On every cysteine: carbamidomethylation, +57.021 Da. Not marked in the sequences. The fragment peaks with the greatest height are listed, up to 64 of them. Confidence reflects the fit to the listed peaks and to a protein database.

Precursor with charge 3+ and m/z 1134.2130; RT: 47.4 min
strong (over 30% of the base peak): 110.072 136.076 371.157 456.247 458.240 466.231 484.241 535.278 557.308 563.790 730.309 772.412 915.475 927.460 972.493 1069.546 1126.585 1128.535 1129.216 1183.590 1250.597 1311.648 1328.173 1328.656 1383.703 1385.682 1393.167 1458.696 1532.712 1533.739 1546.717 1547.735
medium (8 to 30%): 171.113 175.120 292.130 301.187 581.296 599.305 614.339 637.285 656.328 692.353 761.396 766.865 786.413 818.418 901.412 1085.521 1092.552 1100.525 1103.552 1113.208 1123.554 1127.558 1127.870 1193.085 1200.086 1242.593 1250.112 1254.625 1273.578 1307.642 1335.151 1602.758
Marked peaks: y1 +R 175.120, y5 614.339, y7 +SA 772.412, y11 1250.597, y15 1532.712, y15 2+ 766.865, y25 2+ 1307.642, y32 3+ 1100.525, b4 371.157, b5 +L 484.241, b7 +MD 730.309, b13 1273.578, y24-NH3 2+ 1242.593, b5-H2O 466.231, a2 171.113, a5 456.247, parent-NH3 3+ 1128.535, internal GFS 292.130, immonium H 110.072
Suggested sequence: TPDGLMDGLTTNGVLVM(ox)HPAGGFSEDSAPGVWR, 0.85
Calculated monoisotopic mass: 3399.5864 Da
Precursor mass error: +9.1 ppm
Explained intensity: 28%
Protein match: E3 ubiquitin-protein ligase pellino homolog 3 (PELI3, Q8N2H9)
Location: 225-257
Precursor neutral mass: 3399.617 Da
Residues the ladder does not order: P2-G4, M6-D7, L9-G13, V14-H18, P19-G22, F23-D26, S27-A28, P29-W32

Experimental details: The material is from Homo sapiens. Cleaved with trypsin. Note that fragmentation was by HCD.